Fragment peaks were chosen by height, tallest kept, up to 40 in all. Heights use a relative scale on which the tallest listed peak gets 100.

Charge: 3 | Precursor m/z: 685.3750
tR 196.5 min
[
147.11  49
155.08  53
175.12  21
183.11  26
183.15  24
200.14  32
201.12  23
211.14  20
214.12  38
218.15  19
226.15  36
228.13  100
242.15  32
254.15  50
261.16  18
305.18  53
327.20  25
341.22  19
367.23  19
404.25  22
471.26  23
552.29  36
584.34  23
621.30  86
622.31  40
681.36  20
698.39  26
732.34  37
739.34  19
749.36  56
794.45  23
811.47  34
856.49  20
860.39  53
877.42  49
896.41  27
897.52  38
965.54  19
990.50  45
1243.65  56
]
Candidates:
  LNLSGVNLPGVLQQGC[+57.0215]VSAK [99%]
Chemical formula: C88H152N26O28S | Mass error: +2.0 ppm | Explained intensity: 78% | Protein: Ras-associated and pleckstrin homology domains-containing protein 1 (RAPH1, Q70E73) | Order not fixed by the main ion series: L1-N2, S4-V6, P9-G10, G15-C16
Ions assigned: y(1) 147.11; int PG 155.08; int LP-CO 183.15; a(2) 200.14; y(2)-NH3 201.12; int LP 211.14; int VN 214.12; y(2) 218.15; b(2) 228.13; int LQ 242.15; int PGV 254.15; y(3) 305.18; int VNL 327.20; b(3) 341.22; int LPGV 367.23; y(4) 404.25; b(6) 584.34; y(6) 621.30; b(7)-NH3 681.36; b(7) 698.39; y(7)-NH3 732.34; y(7) 749.36; b(8)-NH3 794.45; b(8) 811.47; y(8)-NH3 860.39; y(8) 877.42; b(10) 965.54; y(9) 990.50; y(12) 1243.65

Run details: This sample is of Homo sapiens origin. Recorded for this sample: material: cell line; strain: OVKATE. Proteolysis: trypsin. Fragmentation by HCD.